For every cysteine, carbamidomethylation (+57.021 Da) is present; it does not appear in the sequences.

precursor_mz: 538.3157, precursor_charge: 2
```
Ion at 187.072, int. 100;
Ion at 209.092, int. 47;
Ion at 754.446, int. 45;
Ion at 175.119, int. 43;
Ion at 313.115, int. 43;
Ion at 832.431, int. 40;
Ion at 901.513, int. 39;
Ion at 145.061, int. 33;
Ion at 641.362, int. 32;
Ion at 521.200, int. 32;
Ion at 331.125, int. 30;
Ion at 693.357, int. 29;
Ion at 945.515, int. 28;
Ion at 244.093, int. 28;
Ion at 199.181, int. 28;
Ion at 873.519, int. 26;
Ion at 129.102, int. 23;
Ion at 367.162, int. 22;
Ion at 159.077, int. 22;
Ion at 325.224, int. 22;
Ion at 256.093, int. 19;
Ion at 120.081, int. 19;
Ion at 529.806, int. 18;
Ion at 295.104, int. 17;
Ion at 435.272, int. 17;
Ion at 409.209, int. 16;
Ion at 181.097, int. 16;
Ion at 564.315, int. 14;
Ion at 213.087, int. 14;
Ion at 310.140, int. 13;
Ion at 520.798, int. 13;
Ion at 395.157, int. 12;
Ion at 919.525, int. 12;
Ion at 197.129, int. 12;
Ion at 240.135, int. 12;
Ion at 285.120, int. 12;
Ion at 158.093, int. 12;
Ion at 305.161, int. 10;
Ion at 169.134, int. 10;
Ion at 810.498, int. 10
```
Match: LLREELFR
Conf.: 0.99
Competing matches: n/a
Modifications: none
Mass error: -1.6 ppm
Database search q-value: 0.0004
From protein: Uncharacterized protein (Fjoh_0916, A5FLH5)
Measured neutral mass: 1074.617 Da
Order not shown by the fragments: L1-R3
Interpreted peaks: y1 (175.119), y3 (435.272), y4 (564.315), y5 (693.357), b5 (641.362), b6 (754.446), b7 (901.513), y1-NH3 (158.093), y2-NH3 (305.161), y6-NH3 (832.431), y7-NH3 (945.515), a2 (199.181), a7 (873.519), precursor-NH3++ (529.806), immonium F (120.081)

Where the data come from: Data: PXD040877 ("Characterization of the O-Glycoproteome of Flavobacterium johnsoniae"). The biological source of the sample is Flavobacterium johnsoniae UW101. The sample: strain: UW101; extract: SDS-PAGE gel bands, trypsin digest. The enzyme used for digestion was trypsin. The instrument in this experiment was Orbitrap Fusion Lumos.